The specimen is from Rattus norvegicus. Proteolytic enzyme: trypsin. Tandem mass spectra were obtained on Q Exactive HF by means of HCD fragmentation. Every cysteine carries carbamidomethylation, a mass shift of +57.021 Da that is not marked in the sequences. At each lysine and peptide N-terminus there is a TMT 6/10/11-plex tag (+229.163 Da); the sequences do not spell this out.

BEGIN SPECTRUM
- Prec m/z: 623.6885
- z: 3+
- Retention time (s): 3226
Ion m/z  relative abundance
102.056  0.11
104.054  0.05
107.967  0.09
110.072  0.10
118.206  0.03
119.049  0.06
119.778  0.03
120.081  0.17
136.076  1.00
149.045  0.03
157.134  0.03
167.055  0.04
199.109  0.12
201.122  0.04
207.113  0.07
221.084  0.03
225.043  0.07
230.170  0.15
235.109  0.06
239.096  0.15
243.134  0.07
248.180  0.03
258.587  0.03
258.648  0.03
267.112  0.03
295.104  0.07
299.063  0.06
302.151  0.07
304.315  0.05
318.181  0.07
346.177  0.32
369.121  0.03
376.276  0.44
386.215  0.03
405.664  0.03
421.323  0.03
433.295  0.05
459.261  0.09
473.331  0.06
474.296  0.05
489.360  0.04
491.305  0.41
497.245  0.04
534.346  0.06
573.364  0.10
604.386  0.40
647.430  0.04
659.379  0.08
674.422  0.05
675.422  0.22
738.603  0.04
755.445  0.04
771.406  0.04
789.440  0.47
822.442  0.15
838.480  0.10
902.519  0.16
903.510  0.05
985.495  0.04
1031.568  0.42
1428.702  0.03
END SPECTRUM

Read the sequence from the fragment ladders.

The precursor is at m/z 623.6885, its charge is 3+, and its neutral mass is 1868.044 Da.

y ions in order from the C-terminus, measured from water plus a proton (19.018):
y1 376.276: +357.258 = K(+229.16)
y2 491.305: +115.029 = D
y3 604.386: +113.081 = L/I
y4 675.422: +71.036 = A
y5 838.480: +163.058 = Y
From the final y ion to the whole peptide (MH+): 1030.57 = a gap that this step does not resolve

b ladder as read from the N-terminus, with a proton (1.007) as the base:
b2 474.296: +473.289 = a gap that fits F + P, or L/I + M, after taking off the terminal +229.16 (order open)
b3 573.364: +99.068 = V
b4 674.422: +101.058 = T
b5 789.440: +115.018 = D
b6 902.519: +113.079 = L/I
b7 1031.568: +129.049 = E

Sequence with mass gaps: [473.289 Da]VTDLEYALDK. Read L as L or I.

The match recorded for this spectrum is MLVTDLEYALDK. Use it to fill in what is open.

- (+229.16)-ML: calculated 473.287, observed 473.289
The peptide's calculated mass is 1868.037 Da.

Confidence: very high, 99%
Annotation:
mz,ion
102.056,imm(E)
104.054,imm(M)
136.076,imm(Y)
201.122,int VT
207.113,int YA-CO
230.170,cleaved tag
235.109,int YA
243.134,int LE
376.276,y1
474.296,b2
491.305,y2
573.364,b3
604.386,y3
674.422,b4
675.422,y4
789.440,b5
838.480,y5
902.519,b6
1031.568,b7